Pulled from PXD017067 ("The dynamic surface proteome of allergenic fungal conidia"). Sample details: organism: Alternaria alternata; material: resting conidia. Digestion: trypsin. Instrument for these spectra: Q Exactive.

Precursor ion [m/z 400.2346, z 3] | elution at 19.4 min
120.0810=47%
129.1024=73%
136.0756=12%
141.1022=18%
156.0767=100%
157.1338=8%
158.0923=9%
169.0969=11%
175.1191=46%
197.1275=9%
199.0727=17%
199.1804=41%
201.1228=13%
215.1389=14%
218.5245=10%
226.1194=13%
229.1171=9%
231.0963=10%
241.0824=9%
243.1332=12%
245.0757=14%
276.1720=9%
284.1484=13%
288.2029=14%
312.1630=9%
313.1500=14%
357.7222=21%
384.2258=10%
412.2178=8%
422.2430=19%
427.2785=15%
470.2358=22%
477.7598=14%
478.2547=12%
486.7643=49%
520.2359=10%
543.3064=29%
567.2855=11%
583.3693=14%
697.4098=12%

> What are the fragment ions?
m/z 175.12: y(1) +R
m/z 288.20: y(2) +L
m/z 357.72: y(6)²⁺
m/z 422.24: y(7)²⁺ +E
m/z 486.76: y(8)²⁺ +E
m/z 543.31: y(9)²⁺ +I
m/z 158.09: y(1)-NH3
m/z 427.28: y(3)-NH3
m/z 583.37: y(5)-NH3
m/z 697.41: y(6)-NH3
m/z 477.76: y(8)-H2O²⁺
m/z 478.25: y(8)-NH3²⁺
m/z 199.18: a(2)

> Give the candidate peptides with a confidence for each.
IIEENGVRLR
Conf.: secure

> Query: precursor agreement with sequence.
By calculation the m/z is 400.2349, which means an error of -0.8 ppm.

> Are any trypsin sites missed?
Uncut after R8; total 1.